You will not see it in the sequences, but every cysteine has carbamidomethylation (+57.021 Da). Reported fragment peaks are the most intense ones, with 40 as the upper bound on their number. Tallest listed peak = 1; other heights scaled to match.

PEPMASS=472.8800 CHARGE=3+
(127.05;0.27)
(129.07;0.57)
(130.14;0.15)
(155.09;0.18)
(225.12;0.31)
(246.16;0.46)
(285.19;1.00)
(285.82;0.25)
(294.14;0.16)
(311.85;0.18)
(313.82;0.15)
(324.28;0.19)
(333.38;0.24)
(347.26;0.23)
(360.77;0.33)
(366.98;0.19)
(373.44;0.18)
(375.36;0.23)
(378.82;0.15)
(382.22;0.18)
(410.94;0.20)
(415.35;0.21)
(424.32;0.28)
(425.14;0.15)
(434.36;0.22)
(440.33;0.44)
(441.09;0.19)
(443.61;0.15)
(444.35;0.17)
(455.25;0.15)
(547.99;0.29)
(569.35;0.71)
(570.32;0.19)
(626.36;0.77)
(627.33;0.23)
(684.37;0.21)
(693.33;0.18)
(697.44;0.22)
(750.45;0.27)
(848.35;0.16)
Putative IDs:
1. SHS(ph)KEAAGPPEAR - fairly high, 90%
2. S(ph)HSKEAAGPPEAR - very low, 10%
The site of the modification is ambiguous.
Calculated mass: 1415.6195 Da; Mass error: -0.9 ppm; Share of listed intensity explained: 63%; Backbone bonds with an ion: 6 of 12; Protein match: Voltage-dependent N-type calcium channel subunit alpha-1B (CACNA1B, Q00975); Residues: 891-903
Fragment annotation for the first candidate: 246.16 y(2) | 375.36 y(3) | 569.35 y(5) | 285.19 y(5)(2+) | 626.36 y(6) | 313.82 y(6)(2+) | 697.44 y(7) | 225.12 b(2) | 360.77 b(6)(2+) | 848.35 b(8) | 455.25 y(4)-NH3 | 547.99 y(11)-H3PO4(2+) | 294.14 b(3)-H3PO4 | 311.85 b(6)-H3PO4(2+) | 693.33 b(7)-H3PO4 | 347.26 b(7)-H3PO4(2+) | 424.32 b(9)-H3PO4(2+) | 750.45 y(8)-H2O or b(8)-H3PO4 | 440.33 precursor-H3PO4(3+) | 570.32 y(5) iso1 | 627.33 y(6) iso1

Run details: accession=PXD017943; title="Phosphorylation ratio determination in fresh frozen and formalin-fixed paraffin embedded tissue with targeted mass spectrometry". Taxon: Homo sapiens. Experimental condition: material: fresh frozen brain tissue; clinical group: normal brain. The data come from Orbitrap Fusion Lumos. Low-resolution MS/MS; allow 0.5 m/z on fragment masses.